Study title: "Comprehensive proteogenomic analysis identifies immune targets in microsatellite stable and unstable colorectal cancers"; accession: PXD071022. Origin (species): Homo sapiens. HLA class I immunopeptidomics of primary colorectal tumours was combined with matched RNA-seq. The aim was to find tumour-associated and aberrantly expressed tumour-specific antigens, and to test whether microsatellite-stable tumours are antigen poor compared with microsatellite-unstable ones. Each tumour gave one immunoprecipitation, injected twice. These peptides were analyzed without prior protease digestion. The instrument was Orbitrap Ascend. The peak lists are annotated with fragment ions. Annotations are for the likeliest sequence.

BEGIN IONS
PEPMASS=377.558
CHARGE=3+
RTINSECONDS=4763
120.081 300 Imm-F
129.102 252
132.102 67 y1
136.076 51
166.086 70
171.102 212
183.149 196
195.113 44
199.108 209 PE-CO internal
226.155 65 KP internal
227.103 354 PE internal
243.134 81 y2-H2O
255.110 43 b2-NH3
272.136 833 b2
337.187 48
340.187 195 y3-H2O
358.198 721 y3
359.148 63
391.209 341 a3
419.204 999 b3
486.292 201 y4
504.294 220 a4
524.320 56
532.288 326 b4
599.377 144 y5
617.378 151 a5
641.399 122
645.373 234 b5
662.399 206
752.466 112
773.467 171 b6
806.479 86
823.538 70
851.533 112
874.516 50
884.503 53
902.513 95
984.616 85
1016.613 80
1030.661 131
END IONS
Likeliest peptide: RDFLLKPEL
ID confidence: 0.99
Mods: none; Formula: C53H87N13O14; Monoisotopic mass: 1129.6495 Da; Intensity explained: 72%; Bond coverage: 6 of 8; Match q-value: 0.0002